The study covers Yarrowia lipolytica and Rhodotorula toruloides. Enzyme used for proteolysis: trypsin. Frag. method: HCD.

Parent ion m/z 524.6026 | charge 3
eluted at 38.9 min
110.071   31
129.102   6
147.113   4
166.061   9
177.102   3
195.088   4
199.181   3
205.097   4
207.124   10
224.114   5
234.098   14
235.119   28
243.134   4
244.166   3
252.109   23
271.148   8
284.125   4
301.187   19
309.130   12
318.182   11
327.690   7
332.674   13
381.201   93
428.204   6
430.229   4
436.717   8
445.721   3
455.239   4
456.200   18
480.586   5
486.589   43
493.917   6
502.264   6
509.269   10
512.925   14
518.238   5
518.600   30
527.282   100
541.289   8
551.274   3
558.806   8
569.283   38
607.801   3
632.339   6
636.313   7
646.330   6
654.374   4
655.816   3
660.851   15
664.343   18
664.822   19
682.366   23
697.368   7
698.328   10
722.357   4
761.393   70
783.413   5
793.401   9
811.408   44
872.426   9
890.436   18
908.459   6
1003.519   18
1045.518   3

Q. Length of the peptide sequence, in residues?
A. A total of 15 residues.

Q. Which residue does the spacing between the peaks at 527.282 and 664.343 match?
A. A difference of 137.061 is observed; it matches histidine (H), residue mass 137.059.

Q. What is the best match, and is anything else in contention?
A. GGHGFIIEPHPEGPK
Certainty: secure
Other contenders: nothing close

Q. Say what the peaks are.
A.
110.07  immonium H
129.10  y1-H2O
147.11  y1
177.10  internal GF-CO
195.09  internal GH
205.10  internal GF
207.12  internal PH-CO
224.11  a3
234.10  b3-H2O
235.12  internal PH
243.13  internal IE
244.17  y2
252.11  b3
284.13  internal PEG
301.19  y3
309.13  b4
318.18  internal GFI
332.67  y6++
381.20  y7++
428.20  a5
430.23  y4
436.72  y8-H2O++
445.72  y8++
455.24  internal HGFI
456.20  b5
486.59  y13+++
502.26  y9++
509.27  y5-H2O
518.24  internal PHPEG
518.60  prec-H2O+++
527.28  y5
541.29  a6
551.27  b6-H2O
558.81  y10++
569.28  b6
632.34  y11++
636.31  b12++
646.33  y6-H2O
654.37  a7
655.82  b13-H2O++
660.85  y12++
664.34  y6
664.82  b13++
682.37  b7
761.39  y7
783.41  a8
793.40  b8-H2O
811.41  b8
872.43  y8-H2O
890.44  y8
908.46  b9
1003.52  y9
1045.52  b10